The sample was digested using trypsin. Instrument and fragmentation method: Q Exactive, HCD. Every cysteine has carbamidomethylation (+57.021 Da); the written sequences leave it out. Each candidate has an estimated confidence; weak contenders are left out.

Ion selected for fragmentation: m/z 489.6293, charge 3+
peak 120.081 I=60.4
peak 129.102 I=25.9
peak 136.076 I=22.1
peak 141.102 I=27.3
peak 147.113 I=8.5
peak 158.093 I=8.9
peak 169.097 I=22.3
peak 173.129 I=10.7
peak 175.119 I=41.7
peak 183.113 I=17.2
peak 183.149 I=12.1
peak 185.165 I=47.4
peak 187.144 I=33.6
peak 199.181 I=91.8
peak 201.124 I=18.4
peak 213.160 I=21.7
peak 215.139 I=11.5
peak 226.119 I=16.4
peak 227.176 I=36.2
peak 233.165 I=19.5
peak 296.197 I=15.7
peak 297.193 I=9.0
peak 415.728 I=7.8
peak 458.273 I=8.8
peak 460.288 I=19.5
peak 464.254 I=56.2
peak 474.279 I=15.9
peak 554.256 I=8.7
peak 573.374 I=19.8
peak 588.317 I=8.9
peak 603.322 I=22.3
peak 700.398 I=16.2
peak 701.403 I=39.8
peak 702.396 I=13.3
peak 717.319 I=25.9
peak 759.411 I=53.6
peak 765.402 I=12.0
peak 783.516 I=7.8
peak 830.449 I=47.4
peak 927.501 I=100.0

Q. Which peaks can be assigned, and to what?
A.
175.119: y1
474.279: y4
603.322: y5
702.396: y6
759.411: y7
830.449: y8
415.728: y8 2+
927.501: y9
464.254: y9 2+
227.176: b2
158.093: y1-NH3
199.181: a2
141.102: internal PA-CO
169.097: internal PA
173.129: internal VT-CO
183.113: internal VT-H2O
185.165: internal IV-CO
187.144: internal TI-CO
201.124: internal VT
213.160: internal IV
215.139: internal TI
226.119: internal PAG

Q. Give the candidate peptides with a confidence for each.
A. IIVTIPAGVENGKR
ID confidence: confident, 99%

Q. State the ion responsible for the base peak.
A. m/z 927.501, ion y9, the last 9 residues (PAGVENGKR), charge 1+.